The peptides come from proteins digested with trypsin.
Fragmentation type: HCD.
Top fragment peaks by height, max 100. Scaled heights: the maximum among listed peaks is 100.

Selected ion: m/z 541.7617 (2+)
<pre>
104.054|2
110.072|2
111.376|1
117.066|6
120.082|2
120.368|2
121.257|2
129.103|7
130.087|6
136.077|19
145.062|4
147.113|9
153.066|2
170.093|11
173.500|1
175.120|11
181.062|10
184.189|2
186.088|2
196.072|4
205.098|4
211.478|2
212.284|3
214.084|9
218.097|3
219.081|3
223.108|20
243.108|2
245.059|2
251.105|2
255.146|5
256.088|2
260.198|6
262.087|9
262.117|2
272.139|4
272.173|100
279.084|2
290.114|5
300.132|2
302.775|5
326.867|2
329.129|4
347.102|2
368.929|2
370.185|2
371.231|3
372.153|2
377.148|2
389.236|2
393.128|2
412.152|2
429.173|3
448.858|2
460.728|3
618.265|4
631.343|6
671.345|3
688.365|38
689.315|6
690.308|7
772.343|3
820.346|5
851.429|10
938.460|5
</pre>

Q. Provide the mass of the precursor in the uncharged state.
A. Computed: 1081.509 Da. Method: (m/z − 1.00728) × 2.

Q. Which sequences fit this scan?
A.
1) GSSYGNQELK, 99%

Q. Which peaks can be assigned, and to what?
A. 688.365: y6, 136.077: immonium Y, 851.429: y7, 214.084: b3-H2O, 147.113: y1, 129.103: y1-H2O, 260.198: y2, 631.343: y5, 117.066: a2, 130.087: y1-NH3, 938.460: y8, 145.062: b2, 371.231: y3-H2O, 460.728: y8-H2O 2+, 671.345: y6-NH3, 429.173: internal GNQE, 377.148: b4-H2O, 372.153: internal NQE, 300.132: internal GNQ

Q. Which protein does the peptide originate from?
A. 1-acyl-sn-glycerol-3-phosphate acyltransferase gamma (Agpat3, Q9D517, Mus musculus), residues 364 to 373 (shared; other genes: 1).

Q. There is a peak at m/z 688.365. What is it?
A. The signal at m/z 688.365 is annotated y6: the last 6 residues (GNQELK), charge 1+.

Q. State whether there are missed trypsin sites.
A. No, none.

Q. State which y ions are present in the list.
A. y1, y2, y5, y6, y7 and y8.